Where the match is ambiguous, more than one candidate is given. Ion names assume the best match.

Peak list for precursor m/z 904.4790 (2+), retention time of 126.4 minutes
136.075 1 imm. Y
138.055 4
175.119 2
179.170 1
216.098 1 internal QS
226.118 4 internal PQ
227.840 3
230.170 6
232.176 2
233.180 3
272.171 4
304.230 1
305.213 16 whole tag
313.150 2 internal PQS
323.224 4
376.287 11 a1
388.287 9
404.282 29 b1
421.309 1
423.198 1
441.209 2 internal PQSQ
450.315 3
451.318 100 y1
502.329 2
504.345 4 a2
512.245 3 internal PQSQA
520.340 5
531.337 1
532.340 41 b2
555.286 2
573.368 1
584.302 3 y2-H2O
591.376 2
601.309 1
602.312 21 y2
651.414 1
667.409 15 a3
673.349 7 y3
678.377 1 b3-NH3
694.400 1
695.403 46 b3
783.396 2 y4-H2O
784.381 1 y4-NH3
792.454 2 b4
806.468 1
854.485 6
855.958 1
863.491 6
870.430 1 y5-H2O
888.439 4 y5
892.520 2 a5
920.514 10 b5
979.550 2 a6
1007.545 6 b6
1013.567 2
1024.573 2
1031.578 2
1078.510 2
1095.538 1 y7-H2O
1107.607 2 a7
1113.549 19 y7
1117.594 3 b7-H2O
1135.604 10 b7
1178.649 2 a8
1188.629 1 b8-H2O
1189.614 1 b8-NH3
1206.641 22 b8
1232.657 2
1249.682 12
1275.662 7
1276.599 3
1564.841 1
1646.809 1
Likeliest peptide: [TMTpro]-VQYPQSQAC[Trioxidation]K[TMTpro] (prob. 90%)
Elemental formula: C65[13C]14H128N16[15N]4O25S; Calculated mass: 1806.9431 Da; Precursor mass error: +0.2 ppm; Share of listed intensity explained: 78%; Bond coverage: 9 of 9; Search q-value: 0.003; Taxon: Homo sapiens; Stretches of unproven order: none

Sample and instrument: organism=Homo sapiens. The sample: method: TMTpro 18-plex, Orbitrap HCD MS2. The enzyme used for digestion was trypsin. How were the ions fragmented? By HCD.